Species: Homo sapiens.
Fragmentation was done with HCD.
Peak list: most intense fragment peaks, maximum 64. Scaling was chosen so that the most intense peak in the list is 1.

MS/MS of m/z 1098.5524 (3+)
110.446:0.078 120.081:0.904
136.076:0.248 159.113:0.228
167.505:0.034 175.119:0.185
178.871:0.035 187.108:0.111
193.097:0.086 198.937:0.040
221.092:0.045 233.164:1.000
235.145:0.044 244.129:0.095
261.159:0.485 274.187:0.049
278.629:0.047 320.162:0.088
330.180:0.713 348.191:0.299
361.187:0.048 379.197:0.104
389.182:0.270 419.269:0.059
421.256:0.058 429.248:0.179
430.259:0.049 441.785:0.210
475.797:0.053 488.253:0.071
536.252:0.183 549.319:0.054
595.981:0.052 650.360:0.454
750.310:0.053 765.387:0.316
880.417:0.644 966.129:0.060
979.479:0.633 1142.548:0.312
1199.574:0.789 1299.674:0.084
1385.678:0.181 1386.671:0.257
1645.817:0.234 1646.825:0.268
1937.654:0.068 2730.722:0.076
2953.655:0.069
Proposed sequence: (ac)-FYTAMSRPGRGEPRFISVGYVDDTQFVR - very likely, 85%
Modifications: acetylation on the N-terminus
Molecular formula: C148H221N41O43S
Monoisotopic mass: 3292.6088 Da
Precursor mass error: +8.1 ppm
Bond coverage: 12 of 27
Observed mass: 3292.635 Da
Order taken from the database: F1-R14, F15-I16, S17-V18
Assigned peaks:
175.119	y1 +R
274.187	y2 +V
421.256	y3 +F
549.319	y4 +Q
650.360	y5 +T
765.387	y6 +D
880.417	y7 +D
979.479	y8 +V
1142.548	y9 +Y
1199.574	y10 +G
1385.678	y12 +SV
1645.817	y14 +FI
159.113	int(SV-CO)
187.108	int(SV)
193.097	int(GY-CO)
221.092	int(GY)
233.164	int(FI-CO)
244.129	int(SVG)
261.159	int(FI)
320.162	int(VGY)
330.180	int(FIS-H2O)
348.191	int(FIS)
120.081	F immonium
136.076	Y immonium
1386.671	y12 M+1
1646.825	y14 M+1